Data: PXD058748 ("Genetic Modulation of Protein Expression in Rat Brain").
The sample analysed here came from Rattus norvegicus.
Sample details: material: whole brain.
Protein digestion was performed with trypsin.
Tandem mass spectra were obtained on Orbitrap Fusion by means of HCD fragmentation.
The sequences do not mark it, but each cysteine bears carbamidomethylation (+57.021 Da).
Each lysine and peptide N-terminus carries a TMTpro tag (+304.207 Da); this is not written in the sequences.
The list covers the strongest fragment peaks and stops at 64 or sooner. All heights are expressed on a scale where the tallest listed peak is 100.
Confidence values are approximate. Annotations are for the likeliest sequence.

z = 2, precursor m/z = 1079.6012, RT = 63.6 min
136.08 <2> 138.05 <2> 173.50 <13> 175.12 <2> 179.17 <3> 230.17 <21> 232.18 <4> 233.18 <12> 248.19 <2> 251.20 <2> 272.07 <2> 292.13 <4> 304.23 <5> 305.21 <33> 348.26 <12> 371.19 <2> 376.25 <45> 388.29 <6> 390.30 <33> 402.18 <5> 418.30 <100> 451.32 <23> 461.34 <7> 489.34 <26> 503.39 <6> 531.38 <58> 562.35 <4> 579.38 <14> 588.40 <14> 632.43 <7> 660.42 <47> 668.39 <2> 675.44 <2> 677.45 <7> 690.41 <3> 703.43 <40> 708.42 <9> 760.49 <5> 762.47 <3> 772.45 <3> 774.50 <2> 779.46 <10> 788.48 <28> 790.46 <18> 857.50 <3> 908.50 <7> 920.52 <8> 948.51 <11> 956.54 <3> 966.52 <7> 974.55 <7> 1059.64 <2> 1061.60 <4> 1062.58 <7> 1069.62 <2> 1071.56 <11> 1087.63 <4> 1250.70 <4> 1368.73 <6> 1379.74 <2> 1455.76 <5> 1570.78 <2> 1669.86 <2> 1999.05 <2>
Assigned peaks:
376.25 b1
703.43 b4
305.21 cleaved tag
489.34 b2
451.32 y1
790.46 b5
588.40 b3
579.38 y2
348.26 a1
1071.56 y6
779.46 y4
708.42 y3
974.55 b7
908.50 y5
461.34 a2
1368.73 y9
1455.76 y10
562.35 y2-NH3
1087.63 b8
1250.70 b9
956.54 b7-H2O
772.45 b5-H2O
762.47 a5
690.41 y3-H2O
1669.86 y12
1059.64 a8
675.44 a4
1069.62 b8-H2O
1570.78 y11
1379.74 b10
136.08 immonium Y
Ranked matches:
  AIVDSPSIYEAEQK: confident, 99%
Modified residues: only the fixed ones | Formula: C84[13C]14H158N18[15N]4O31 | Calculated monoisotopic mass: 2157.1814 Da | Error: +3.0 ppm